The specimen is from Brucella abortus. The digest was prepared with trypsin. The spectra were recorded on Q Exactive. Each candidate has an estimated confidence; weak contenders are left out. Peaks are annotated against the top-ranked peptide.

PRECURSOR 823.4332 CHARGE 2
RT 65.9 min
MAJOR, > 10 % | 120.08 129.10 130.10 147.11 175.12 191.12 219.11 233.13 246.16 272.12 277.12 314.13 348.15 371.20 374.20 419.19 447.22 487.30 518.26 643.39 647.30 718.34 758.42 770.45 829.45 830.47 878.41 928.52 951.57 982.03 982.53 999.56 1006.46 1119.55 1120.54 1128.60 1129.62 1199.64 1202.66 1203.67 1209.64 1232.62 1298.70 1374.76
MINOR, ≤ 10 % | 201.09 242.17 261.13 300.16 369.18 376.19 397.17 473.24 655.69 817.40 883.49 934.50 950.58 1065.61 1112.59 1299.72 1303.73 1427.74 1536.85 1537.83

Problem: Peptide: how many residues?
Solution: 16 residues long.

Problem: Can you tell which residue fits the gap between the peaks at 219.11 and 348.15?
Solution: It works out to 129.04, which fits glutamate (E) (residue mass 129.04).

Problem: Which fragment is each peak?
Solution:
m/z 829.45: y8
m/z 1199.64: y12
m/z 643.39: y6
m/z 928.52: y9
m/z 999.56: y10
m/z 219.11: b2
m/z 1128.60: y11
m/z 348.15: b3
m/z 758.42: y7
m/z 191.12: a2
m/z 982.53: y10-NH3
m/z 487.30: y4
m/z 175.12: y1
m/z 120.08: F immonium
m/z 447.22: b4
m/z 1298.70: y13
m/z 718.34: b7
m/z 272.12: int. AEA
m/z 518.26: b5
m/z 277.12: int. FE
m/z 647.30: b6
m/z 371.20: int. VAEA
m/z 246.16: y2
m/z 817.40: b8
m/z 300.16: int. EVA
m/z 376.19: int. FEV
m/z 201.09: int. AE
m/z 1427.74: y14

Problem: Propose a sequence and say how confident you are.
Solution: AFEVAEAVADGVIQAR
Reliability: 0.99

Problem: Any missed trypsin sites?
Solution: No site was missed.

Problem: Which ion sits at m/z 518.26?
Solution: It is b5 at m/z 518.26: the first 5 residues (AFEVA), charge 1+.

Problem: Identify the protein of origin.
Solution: Probable cytosol aminopeptidase (pepA, Q57E51), residues 170 to 185.

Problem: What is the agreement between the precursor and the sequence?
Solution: Calculated m/z: 823.4308; error: +2.9 ppm.